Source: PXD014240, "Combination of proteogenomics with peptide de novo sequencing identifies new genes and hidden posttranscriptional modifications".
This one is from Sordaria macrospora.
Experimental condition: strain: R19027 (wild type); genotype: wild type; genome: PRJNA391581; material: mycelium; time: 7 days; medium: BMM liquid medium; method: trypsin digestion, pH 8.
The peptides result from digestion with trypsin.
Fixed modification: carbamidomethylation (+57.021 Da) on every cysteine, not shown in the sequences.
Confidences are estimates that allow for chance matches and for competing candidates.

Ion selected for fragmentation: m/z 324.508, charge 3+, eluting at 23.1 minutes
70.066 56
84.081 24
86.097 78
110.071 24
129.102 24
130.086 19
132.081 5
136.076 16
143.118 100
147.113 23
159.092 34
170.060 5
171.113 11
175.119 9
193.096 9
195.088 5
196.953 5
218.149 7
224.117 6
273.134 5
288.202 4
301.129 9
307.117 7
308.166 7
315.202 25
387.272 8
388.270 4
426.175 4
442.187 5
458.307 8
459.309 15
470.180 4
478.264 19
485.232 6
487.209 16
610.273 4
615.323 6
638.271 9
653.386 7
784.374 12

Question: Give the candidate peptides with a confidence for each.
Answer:
- GLWHYPAK (99%)

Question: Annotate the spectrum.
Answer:
70.066 immonium P
84.081 immonium K-NH3
86.097 immonium L/I
110.071 immonium H
129.102 y1-H2O
130.086 y1-NH3
136.076 immonium Y
143.118 a2
147.113 y1
159.092 immonium W
171.113 b2
218.149 y2
273.134 internal HY-CO
301.129 internal HY
308.166 y5++
315.202 y3
478.264 y4
487.209 internal WHY
615.323 y5
784.374 y6-NH3